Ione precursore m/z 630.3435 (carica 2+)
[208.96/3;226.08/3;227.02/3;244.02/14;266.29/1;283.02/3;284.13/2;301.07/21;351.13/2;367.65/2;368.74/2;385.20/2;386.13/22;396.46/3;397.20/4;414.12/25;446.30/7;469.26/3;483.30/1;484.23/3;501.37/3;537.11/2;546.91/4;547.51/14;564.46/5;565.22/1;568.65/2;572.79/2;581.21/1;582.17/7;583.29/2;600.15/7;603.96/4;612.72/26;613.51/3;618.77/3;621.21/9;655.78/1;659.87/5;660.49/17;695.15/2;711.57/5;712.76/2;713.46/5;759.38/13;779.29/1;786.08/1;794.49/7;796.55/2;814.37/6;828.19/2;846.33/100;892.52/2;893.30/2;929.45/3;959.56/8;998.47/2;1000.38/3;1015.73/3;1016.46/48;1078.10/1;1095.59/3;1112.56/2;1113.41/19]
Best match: DQGISVLTDAIK
Est. probability: 99%
Modified residues: none
Molecular formula: C54H94N14O20
Precursor error: -3.5 ppm
Matched intensity: 76%
Bonds covered: 11 of 11
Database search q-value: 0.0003
From protein: Os03g0296400 protein (Os03g0296400, A0A8J8YMS4)
Residues: 257-268
Measured neutral mass: 1258.672 Da
Order not shown by the fragments: none
What each peak is: [(446.30, "y4"), (547.51, "y5"), (660.49, "y6"), (759.38, "y7"), (846.33, "y8"), (959.56, "y9"), (1016.46, "y10"), (572.79, "y11++"), (244.02, "b2"), (301.07, "b3"), (414.12, "b4"), (600.15, "b6"), (713.46, "b7"), (814.37, "b8"), (929.45, "b9"), (1000.38, "b10"), (1113.41, "b11"), (226.08, "b2-H2O"), (283.02, "b3-H2O"), (397.20, "b4-NH3"), (484.23, "b5-NH3"), (582.17, "b6-H2O"), (796.55, "b8-H2O"), (1095.59, "b11-H2O"), (386.13, "a4"), (621.21, "precursor-H2O++")]

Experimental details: The biological material was derived from Oryza sativa. Sample conditions: material: undifferentiated cultured cells; extract: tryptic digest; fraction: IEF fraction 1. Digestion of the proteins employed trypsin. The mass spectrometer was LTQ Orbitrap. Low-resolution MS/MS; allow 0.5 m/z on fragment masses.